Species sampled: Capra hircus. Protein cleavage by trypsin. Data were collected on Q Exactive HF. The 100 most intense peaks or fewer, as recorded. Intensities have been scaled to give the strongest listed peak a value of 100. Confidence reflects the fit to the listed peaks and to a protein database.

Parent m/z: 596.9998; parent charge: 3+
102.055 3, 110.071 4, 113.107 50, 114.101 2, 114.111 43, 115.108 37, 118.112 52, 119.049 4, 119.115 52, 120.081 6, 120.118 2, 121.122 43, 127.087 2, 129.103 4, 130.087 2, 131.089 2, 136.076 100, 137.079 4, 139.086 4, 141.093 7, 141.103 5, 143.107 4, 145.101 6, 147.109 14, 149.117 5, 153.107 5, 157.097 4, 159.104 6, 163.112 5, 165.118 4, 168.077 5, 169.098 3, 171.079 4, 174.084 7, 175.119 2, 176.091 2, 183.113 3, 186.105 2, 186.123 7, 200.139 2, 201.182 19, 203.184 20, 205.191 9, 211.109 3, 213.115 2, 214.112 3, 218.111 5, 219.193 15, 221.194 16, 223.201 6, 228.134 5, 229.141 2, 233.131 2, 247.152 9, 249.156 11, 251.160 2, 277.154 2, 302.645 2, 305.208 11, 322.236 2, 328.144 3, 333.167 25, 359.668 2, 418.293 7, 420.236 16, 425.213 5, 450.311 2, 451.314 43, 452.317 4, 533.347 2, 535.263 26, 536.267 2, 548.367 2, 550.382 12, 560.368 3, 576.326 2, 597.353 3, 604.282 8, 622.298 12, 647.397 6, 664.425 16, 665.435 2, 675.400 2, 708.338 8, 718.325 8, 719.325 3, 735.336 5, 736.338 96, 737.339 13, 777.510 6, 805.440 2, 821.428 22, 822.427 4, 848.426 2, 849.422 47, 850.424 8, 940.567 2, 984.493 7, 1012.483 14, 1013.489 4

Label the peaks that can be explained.
451.314: y(1) +K(itraq8)
550.382: y(2) +V
664.425: y(3) +N
777.510: y(4) +I
940.567: y(5) +Y
420.236: b(1) +(itraq8)-D
535.263: b(2) +D
622.298: b(3) +S
736.338: b(4) +N
849.422: b(5) +L
1012.483: b(6) +Y
647.397: y(3)-NH3
604.282: b(3)-H2O
718.325: b(4)-H2O
708.338: a(4)
821.428: a(5)
984.493: a(6)
200.139: internal-NL-CO
228.134: internal-NL
249.156: internal-LY-CO
277.154: internal-LY
136.076: imm Y
305.208: whole tag
113.107: reporter
114.111: reporter
115.108: reporter
118.112: reporter
119.115: reporter
120.118: reporter
121.122: reporter
137.079: imm Y iso1
452.317: y(1) iso1
536.267: b(2) iso1
719.325: b(4)-H2O iso1
737.339: b(4) iso1
822.427: a(5) iso1
850.424: b(5) iso1
1013.489: b(6) iso1

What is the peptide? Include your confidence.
{"(itraq8)-DDSNLYINVK(itraq8)": "very high"}

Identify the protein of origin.
C-1-tetrahydrofolate synthase, cytoplasmic (MTHFD1, A0A452DNI3), residues 47 to 56; the same sequence is also encoded elsewhere (other genes: 3).